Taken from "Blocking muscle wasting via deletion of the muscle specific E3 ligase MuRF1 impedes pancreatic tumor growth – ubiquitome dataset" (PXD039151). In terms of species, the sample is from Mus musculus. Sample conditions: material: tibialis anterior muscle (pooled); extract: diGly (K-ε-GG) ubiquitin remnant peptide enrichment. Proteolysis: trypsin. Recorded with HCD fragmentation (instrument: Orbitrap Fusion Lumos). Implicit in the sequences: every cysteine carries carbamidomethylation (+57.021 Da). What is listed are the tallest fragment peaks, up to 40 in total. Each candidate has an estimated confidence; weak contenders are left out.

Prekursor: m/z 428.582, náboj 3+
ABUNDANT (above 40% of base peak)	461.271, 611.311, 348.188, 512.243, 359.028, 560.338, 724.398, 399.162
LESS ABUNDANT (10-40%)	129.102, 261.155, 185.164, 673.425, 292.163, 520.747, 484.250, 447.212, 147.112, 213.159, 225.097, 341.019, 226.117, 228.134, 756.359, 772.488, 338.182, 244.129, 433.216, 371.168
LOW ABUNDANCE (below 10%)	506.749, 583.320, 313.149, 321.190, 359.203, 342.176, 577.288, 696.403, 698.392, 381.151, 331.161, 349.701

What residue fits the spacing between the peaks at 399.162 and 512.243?
The spacing comes out at 113.081. That corresponds to leucine or isoleucine (L/I), residue mass 113.084.

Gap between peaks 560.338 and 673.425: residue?
Gap: 113.087 | Match: leucine or isoleucine (L/I) | Residue mass: 113.084

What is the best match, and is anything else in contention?
SSSHIVLVISNK (0.99)

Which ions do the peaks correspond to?
461.271: y4+; 611.311: b6+; 348.188: y3+; 512.243: b5+; 560.338: y5+; 724.398: b7+; 399.162: b4+; 129.102: y1-H2O+; 261.155: y2+; 185.164: int IV-CO; 673.425: y6+; 484.250: a5+; 147.112: y1+; 213.159: int IV; 225.097: int SH; 772.488: y7+; 338.182: int SHI; 244.129: y2-NH3+; 371.168: a4+; 583.320: a6+; 696.403: a7+; 381.151: b4-H2O+; 331.161: y3-NH3+

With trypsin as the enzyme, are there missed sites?
No missed cleavages.

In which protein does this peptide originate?
Trifunctional purine biosynthetic protein adenosine-3 (Gart, Q64737), residues 833 to 844.

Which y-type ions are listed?
y1, y2, y3, y4, y5, y6 and y7.

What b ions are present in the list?
b4, b5, b6 and b7.